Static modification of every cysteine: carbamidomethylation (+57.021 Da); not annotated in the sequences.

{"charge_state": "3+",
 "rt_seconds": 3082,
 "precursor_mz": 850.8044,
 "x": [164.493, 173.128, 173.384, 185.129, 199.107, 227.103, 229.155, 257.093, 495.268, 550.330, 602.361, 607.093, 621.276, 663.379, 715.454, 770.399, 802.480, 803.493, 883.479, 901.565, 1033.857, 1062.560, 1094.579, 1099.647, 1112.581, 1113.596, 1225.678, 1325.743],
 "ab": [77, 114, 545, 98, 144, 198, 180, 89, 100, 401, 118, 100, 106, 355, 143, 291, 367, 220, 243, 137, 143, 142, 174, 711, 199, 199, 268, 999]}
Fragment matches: 602.361 y5, 715.454 y6 +L, 802.480 y7 +S, 1099.647 y10 +PTV, 550.330 y10(2+), 1325.743 y12 +PE, 663.379 y12(2+), 185.129 b2 +LA, 770.399 b7, 883.479 b8 +I, 1112.581 b10 +TQ, 1225.678 b11 +L, 1094.579 b10-H2O, 199.107 PT internal, 227.103 PE internal
ID: LAELDDLITQLPEPTVSLIQSVR (0.90)
Modified residues: none
Calculated monoisotopic mass: 2549.3952 Da
Precursor mass error: -1.5 ppm
Share of listed intensity explained: 69%
Cleavages seen: 9 of 22
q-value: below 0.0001
From protein: Putative zinc ribbon domain protein (FEAC_15470, A0A0D8FU14)
Residues: 158-180
Observed mass: 2549.391 Da

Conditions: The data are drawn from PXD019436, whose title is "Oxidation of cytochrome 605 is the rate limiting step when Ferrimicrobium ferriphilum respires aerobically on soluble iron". The sample comes from Ferrimicrobium acidiphilum DSM 19497. Experimental condition: strain: DSM 19497; material: cells. Proteins were cut into peptides with trypsin. Peptides were fragmented with HCD and the spectra were recorded on Orbitrap Fusion.